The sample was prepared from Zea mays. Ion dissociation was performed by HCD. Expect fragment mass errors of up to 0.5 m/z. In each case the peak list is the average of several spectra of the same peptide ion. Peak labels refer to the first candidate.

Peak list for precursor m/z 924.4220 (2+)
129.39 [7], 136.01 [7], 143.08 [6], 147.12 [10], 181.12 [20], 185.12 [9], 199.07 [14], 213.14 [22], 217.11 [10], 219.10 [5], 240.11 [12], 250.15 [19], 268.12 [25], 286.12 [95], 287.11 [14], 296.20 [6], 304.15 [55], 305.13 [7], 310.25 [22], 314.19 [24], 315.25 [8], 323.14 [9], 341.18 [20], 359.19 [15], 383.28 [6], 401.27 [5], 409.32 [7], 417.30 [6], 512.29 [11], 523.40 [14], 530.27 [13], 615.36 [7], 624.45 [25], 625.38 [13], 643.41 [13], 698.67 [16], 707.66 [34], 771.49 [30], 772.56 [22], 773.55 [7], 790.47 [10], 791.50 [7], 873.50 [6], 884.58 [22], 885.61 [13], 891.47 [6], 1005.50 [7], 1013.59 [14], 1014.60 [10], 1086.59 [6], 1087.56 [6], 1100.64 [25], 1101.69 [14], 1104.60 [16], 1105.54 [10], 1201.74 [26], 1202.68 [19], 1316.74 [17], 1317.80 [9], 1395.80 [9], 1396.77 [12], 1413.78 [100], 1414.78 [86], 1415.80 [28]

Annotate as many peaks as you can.
147.12	y1
310.25	y2
409.32	y3
523.40	y4
624.45	y5
771.49	y6
884.58	y7
1013.59	y8
1100.64	y9
1201.74	y10
1316.74	y11
1413.78	y12
707.66	y12²⁺
217.11	b2
304.15	b3
1395.80	y12-H2O
1396.77	y12-NH3
199.07	b2-H2O
286.12	b3-H2O
417.30	b4-H2O
136.01	immonium Y
625.38	y5 M+1
885.61	y7 M+1
1014.60	y8 M+1
1101.69	y9 M+1
1202.68	y10 M+1
1317.80	y11 M+1
1414.78	y12 M+1

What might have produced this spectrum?
1. ESSMPDTSELFTNVYK [very strong, 99%]

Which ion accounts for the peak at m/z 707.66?
m/z: 707.66 | Ion: y12²⁺ | Description: the last 12 residues (PDTSELFTNVYK), charge 2+

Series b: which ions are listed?
b2 and b3.

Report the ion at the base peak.
Identity of m/z 1413.78: y12 - the last 12 residues (PDTSELFTNVYK), charge 1+.